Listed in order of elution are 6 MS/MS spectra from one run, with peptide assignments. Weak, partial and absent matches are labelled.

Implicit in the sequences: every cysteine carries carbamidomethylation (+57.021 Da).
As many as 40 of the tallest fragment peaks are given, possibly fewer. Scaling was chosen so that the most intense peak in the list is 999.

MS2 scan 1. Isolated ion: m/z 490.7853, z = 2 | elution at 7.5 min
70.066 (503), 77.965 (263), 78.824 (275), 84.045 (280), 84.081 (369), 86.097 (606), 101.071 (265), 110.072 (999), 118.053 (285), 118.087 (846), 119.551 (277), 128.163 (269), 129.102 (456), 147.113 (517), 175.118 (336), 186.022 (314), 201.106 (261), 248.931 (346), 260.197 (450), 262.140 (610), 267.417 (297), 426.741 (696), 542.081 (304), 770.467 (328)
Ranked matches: none found

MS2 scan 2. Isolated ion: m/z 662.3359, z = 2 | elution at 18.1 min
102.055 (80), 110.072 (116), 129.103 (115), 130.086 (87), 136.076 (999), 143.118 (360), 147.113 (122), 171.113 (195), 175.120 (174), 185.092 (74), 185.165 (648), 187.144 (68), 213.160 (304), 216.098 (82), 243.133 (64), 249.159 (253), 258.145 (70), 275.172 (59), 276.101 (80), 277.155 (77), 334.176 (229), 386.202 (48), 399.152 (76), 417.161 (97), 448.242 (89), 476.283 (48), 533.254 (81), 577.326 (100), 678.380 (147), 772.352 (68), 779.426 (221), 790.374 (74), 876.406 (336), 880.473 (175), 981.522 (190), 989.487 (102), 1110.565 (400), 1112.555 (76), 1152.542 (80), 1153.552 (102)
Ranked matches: unknown

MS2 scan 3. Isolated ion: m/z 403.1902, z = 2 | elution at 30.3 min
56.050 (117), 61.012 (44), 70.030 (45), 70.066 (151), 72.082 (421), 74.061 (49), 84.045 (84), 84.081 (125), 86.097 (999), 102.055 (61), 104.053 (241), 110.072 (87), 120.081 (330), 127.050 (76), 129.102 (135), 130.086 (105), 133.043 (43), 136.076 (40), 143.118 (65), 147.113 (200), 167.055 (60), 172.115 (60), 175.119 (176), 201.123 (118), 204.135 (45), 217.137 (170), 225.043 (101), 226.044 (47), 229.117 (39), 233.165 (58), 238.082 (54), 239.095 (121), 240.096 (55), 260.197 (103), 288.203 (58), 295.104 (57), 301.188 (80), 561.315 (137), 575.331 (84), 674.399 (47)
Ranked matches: no confident match

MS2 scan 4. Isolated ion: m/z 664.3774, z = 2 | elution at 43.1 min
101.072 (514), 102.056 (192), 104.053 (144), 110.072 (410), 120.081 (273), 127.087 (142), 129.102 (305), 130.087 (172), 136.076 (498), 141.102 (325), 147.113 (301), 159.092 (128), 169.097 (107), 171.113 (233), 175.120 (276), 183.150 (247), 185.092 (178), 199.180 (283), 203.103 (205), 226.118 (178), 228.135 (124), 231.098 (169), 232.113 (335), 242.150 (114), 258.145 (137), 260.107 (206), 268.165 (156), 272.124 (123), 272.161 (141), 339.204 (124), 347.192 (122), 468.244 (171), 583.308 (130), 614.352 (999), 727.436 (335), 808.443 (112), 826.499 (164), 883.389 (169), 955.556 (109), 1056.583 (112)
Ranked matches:
1. QNILVMKGAPEK 0.30
Peak labels: y1 (147.113), b9 (955.556), y1-H2O (129.102), y1-NH3 (130.087), y2-H2O (258.145), a1 (101.072), imm(E) (102.056), imm(M) (104.053)

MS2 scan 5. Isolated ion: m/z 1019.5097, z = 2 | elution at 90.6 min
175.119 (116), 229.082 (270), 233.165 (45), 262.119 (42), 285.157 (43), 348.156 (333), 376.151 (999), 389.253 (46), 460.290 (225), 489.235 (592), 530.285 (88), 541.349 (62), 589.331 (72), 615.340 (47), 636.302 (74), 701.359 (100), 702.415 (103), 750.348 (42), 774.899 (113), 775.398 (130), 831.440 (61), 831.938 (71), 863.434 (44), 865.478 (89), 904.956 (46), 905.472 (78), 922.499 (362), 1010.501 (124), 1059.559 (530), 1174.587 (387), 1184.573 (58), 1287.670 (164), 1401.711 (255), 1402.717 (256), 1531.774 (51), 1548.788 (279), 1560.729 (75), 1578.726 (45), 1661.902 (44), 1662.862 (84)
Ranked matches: unidentified

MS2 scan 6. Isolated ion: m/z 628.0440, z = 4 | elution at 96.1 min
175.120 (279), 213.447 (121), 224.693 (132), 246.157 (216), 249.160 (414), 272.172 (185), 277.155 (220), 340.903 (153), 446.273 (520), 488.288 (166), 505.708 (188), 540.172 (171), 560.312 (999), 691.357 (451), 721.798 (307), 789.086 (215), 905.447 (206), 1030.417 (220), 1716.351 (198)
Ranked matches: no confident match

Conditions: The digest was prepared with trypsin. Frag. method: HCD.